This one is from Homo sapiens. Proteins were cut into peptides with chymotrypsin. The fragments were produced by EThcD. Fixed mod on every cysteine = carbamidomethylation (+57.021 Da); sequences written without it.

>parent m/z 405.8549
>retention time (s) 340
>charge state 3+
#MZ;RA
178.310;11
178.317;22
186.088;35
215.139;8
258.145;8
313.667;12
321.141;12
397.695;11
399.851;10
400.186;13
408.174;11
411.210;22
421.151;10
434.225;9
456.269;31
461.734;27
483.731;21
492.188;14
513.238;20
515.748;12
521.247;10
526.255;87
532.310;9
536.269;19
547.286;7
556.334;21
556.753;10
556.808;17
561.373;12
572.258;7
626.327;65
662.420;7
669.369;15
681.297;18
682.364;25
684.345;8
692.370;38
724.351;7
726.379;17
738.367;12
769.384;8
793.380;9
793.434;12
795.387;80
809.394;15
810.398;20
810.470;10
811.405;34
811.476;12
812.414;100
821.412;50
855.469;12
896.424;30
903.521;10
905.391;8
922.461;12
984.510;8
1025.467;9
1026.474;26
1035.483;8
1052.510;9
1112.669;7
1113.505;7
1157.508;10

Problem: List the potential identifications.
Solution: SSESKRETEY (prob. 0.99)

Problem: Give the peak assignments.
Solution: y8++ = 521.247, z5 = 681.297, z6 = 809.394, z7 = 896.424, z8 = 1025.467, z8++ = 513.238, z9++ = 556.753, c3 = 321.141, c4 = 408.174, c5 = 536.269, c6 = 692.370, c7 = 821.412, c7++ = 411.210, c8 = 922.461, c8++ = 461.734, c9++ = 526.255, z6+H = 810.398, z8+H = 1026.474, z9+H = 1113.505, prec-H2O+++ = 399.851, prec-H2O+++ iso1 = 400.186